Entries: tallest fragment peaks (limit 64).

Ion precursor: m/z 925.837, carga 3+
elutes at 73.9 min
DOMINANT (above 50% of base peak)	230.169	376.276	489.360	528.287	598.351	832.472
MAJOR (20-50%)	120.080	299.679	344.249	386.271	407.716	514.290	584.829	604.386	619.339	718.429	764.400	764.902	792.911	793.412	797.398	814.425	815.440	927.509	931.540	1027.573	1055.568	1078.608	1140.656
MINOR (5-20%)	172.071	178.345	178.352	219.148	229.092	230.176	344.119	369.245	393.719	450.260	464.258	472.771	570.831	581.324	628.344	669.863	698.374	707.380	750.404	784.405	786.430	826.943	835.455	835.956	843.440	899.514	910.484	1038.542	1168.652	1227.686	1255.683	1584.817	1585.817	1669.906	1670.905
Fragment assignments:
mz,ion
376.276,y1
489.360,y2
604.386,y3
718.429,y4
832.472,y5
931.540,y6
1078.608,y7
386.271,b1
598.351,b3
299.679,b3 2+
814.425,b5
407.716,b5 2+
927.509,b6
464.258,b6 2+
1055.568,b7
528.287,b7 2+
1168.652,b8
584.829,b8 2+
1255.683,b9
628.344,b9 2+
707.380,b11 2+
764.400,b12 2+
1584.817,b13
792.911,b13 2+
815.440,y5-NH3
581.324,b3-NH3
797.398,b5-NH3
910.484,b6-NH3
1038.542,b7-NH3
619.339,b9-H2O 2+
669.863,b10-H2O 2+
698.374,b11-H2O 2+
784.405,b13-NH3 2+
786.430,a5
899.514,a6
1027.573,a7
1140.656,a8
1227.686,a9
172.071,int(GN)
229.092,int(NN)
344.119,int(NND)
120.080,imm(F)
230.169,tag ion
764.902,b12 2+ iso1
793.412,b13 2+ iso1
1585.817,b13 iso1
Top candidate: (+229.16)-RPDSELQLSTGNGLFVNNDLK(+229.16)
Posterior probability: 99%
Calculated monoisotopic mass: 2774.4969 Da
Backbone bonds with an ion: 17 of 20
Order not fixed by the main ion series: P2-D3, S4-E5, T10-G11

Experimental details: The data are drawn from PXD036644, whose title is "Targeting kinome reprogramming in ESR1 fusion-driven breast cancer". The study's record names Homo sapiens and Mus musculus. Conditions of this sample: material: patient-derived xenograft tumor; clinical group: ER-positive breast cancer; fraction: 04. The proteins underwent trypsin digestion. Spectra were recorded on LTQ Orbitrap using HCD fragmentation.